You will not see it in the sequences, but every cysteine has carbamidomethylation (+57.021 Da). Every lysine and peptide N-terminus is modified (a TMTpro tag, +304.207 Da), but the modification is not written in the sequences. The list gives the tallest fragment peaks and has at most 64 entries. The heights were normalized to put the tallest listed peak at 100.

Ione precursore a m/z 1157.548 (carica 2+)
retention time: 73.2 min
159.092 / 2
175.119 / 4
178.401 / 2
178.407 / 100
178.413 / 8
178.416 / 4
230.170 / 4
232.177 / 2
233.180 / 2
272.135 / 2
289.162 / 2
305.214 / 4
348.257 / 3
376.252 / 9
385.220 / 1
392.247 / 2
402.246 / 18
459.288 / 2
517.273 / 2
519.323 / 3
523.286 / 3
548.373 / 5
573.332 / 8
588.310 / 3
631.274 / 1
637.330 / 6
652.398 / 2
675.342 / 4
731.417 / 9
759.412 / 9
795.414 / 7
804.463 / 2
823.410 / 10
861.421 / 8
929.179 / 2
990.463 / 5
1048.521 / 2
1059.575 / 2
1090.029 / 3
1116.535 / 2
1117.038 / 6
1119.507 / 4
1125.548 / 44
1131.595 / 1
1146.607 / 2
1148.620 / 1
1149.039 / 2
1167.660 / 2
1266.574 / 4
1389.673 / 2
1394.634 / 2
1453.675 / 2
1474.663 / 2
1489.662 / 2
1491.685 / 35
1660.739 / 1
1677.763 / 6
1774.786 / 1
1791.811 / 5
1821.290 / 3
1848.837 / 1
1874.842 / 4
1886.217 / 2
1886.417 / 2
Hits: {"AM[Oxidation]NWPQFEEWSADLNR": "99%"}
Chemical formula: C97[13C]7H149N25[15N]2O31S
Matched intensity: 57%
Backbone bonds with an ion: 15 of 15
Neutral mass: 2313.081 Da
Peak assignments:
ion	m/z
imm. W	159.092
y1	175.119
y2-NH3	272.135
y2	289.162
cleaved tag	305.214
a1	348.257
b1	376.252
y3-NH3	385.220
y3	402.246
b2-CH4SO	459.288
y4	517.273
b2	523.286
b3-CH4SO	573.332
y5	588.310
internal PQFEE	631.274
b3	637.330
y6	675.342
b4-CH4SO	759.412
a4	795.414
b4	823.410
y7	861.421
y8	990.463
b6	1048.521
y9	1119.507
precursor-CH4SO(2+)	1125.548
b7-CH4SO	1131.595
precursor-NH3(2+)	1149.039
y10	1266.574
b9-CH4SO	1389.673
y11	1394.634
b9	1453.675
y12-NH3	1474.663
y12	1491.685
y13-NH3	1660.739
y13	1677.763
y14-NH3	1774.786
y14	1791.811
y15-CH4SO	1874.842

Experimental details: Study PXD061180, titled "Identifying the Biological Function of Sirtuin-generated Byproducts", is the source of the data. Source species: Homo sapiens. Protease for the digest: trypsin. Recorded with HCD fragmentation (instrument: Orbitrap Fusion Lumos).